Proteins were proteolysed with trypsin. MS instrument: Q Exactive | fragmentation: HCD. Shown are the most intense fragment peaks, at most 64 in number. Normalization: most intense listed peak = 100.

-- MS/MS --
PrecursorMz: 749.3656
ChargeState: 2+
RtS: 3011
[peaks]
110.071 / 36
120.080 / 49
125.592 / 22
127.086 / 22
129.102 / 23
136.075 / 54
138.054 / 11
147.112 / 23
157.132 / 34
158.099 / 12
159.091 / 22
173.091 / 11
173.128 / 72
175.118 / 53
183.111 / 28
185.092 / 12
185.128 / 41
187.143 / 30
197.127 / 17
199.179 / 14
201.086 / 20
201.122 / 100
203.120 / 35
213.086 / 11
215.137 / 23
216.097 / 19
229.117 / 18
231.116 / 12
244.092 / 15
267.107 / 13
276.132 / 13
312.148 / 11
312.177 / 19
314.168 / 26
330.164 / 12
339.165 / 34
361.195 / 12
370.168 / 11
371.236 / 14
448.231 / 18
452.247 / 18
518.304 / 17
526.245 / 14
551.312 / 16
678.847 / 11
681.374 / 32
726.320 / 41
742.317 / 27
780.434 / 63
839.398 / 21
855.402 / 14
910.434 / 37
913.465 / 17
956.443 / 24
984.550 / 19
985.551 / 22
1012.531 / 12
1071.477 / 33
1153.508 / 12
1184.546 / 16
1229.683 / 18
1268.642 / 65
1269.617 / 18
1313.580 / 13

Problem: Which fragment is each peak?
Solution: y1 +K (147.11), y4 +ESY (526.25), y6 +SE (742.32), y7 +L (855.40), y8 +T (956.44), y9 +D (1071.48), y10 +L (1184.55), y11 +E (1313.58), b2 +IA (185.13), b3 +E (314.17), y1-H2O (129.10), a2 (157.13), imm. Y (136.08)

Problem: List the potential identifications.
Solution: IAELDTLSEESYK
Probability: 0.99

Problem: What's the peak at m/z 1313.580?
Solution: Peak m/z 1313.580 -> y11: the last 11 residues (ELDTLSEESYK), charge 1+.

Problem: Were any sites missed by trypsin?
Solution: Count: 0.